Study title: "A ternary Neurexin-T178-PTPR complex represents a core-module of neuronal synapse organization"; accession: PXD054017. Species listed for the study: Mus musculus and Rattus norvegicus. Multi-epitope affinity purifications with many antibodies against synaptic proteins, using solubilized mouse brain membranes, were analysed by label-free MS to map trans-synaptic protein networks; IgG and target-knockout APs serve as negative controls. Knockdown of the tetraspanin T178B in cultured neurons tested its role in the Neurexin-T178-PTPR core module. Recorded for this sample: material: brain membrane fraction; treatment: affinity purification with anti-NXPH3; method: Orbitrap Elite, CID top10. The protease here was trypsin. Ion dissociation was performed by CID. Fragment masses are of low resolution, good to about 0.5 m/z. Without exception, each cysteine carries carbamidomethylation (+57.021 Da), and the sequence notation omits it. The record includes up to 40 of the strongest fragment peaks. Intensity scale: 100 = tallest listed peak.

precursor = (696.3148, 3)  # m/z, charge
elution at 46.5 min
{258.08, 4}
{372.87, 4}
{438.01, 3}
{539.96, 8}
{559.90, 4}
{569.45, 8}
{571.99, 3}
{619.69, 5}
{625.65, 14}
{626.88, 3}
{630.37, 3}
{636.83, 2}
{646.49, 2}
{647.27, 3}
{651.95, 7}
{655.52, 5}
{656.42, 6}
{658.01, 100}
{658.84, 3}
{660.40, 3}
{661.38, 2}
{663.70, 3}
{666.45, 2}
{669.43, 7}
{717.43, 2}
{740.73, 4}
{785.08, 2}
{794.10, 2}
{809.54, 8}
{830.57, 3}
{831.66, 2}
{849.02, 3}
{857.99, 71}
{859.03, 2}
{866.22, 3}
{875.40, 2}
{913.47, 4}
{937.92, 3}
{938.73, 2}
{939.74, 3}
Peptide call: DPCPHQ[+0.9840]VDCFLSRPTEK
Match probability: 0.95
Elemental formula: C88H135N25O30S2
Mass error: -1.1 ppm
Intensity explained: 68%
Backbone bonds with an ion: 8 of 16
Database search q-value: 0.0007
Measured neutral mass: 2085.923 Da
Order not fixed by the main ion series: H5-D8, C9-F10, R13-K17
Peak annotations: y2-18 = 258.08 | y9(2+) = 569.45 | y15(3+) = 625.65 | y5 = 630.37 | y16(3+) = 658.01 | y6 = 717.43 | y13(2+) = 809.54 | y7 = 830.57 | y7 iso1 = 831.66 | y14(2+) = 857.99 | y15(2+) = 937.92